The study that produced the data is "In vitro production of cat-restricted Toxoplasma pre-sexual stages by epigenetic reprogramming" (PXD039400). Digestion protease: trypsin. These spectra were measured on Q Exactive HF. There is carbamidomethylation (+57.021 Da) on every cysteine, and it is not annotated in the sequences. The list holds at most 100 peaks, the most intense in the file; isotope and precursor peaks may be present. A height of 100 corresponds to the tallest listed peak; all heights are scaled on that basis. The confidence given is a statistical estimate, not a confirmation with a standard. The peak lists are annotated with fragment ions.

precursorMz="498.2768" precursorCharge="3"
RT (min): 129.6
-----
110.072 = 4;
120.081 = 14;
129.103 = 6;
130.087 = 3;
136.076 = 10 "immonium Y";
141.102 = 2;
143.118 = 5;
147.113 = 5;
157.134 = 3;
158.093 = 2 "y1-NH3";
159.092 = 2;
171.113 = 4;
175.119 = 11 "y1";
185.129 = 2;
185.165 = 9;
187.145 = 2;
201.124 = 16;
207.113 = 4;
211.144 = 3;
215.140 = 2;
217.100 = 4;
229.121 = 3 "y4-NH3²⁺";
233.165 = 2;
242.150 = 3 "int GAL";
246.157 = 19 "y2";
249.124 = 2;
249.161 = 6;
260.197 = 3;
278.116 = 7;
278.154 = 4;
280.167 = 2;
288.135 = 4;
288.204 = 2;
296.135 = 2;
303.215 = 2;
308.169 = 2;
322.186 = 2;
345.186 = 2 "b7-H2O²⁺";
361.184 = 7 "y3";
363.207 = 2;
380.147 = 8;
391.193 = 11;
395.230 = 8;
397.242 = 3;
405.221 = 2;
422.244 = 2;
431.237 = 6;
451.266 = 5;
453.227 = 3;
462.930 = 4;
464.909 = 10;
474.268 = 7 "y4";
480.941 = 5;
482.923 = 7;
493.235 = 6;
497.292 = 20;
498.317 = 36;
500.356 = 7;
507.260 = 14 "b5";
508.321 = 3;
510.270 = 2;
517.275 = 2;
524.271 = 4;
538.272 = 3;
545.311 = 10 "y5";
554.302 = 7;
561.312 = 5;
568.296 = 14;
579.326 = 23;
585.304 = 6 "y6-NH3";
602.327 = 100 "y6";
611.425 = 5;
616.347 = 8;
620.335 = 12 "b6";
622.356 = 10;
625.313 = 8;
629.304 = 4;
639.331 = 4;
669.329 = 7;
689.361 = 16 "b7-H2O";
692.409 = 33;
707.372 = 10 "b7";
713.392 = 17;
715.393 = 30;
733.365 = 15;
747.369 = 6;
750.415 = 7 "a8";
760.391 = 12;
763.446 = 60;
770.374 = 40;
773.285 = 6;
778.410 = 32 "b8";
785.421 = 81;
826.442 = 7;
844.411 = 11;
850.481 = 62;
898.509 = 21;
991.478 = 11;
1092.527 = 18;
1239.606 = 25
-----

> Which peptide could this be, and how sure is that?
KYSGALSALGALDAR, 99%

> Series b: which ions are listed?
b5, b6, b7 and b8.

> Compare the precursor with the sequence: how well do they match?
Computed m/z 498.2755, giving +2.7 ppm error.

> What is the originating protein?
Uncharacterized protein (BN1205_103660, V5B7N3, Toxoplasma gondii), residues 644 to 658.

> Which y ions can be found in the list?
y1, y2, y3, y4, y5 and y6.